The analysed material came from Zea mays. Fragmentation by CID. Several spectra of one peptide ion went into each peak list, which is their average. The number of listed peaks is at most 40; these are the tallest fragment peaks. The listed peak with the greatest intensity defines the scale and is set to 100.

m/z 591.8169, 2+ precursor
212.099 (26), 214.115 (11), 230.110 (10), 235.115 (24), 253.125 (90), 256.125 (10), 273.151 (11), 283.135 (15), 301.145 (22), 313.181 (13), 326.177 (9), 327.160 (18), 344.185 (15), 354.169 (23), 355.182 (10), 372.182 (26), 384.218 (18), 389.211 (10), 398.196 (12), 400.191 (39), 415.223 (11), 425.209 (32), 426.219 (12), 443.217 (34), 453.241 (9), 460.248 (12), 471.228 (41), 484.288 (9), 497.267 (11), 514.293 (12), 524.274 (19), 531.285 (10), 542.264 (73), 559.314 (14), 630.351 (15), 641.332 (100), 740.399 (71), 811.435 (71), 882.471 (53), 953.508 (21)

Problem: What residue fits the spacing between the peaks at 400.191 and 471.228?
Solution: Here the gap is 71.037, a match for alanine (A) with its residue mass of 71.037.

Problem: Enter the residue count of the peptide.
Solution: Residues: 13.

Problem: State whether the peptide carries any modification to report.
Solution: No modifications to list.

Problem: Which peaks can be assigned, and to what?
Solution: 253.125: y2 | 400.191: y3 | 471.228: y4 | 542.264: y5 | 641.332: y6 | 740.399: y7 | 811.435: y8 | 882.471: y9 | 953.508: y10 | 230.110: b3 | 301.145: b4 | 372.182: b5 | 443.217: b6 | 235.115: y2-H2O | 212.099: b3-H2O | 283.135: b4-H2O | 354.169: b5-H2O | 425.209: b6-H2O | 524.274: b7-H2O | 273.151: a4 | 344.185: a5 | 415.223: a6 | 214.115: internal-AAA | 313.181: internal-AAAV | 389.211: internal-VAAF | 426.219: b6-H2O+i

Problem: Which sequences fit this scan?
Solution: GTAAAAVVAAFPH, probability 0.99

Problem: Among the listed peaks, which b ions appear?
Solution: b3, b4, b5 and b6.

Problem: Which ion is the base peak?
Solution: m/z 641.332 is due to y6, that is, the last 6 residues (VAAFPH), charge 1+.

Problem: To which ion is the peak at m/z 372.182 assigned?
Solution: The signal at m/z 372.182 is annotated b5: the first 5 residues (GTAAA), charge 1+.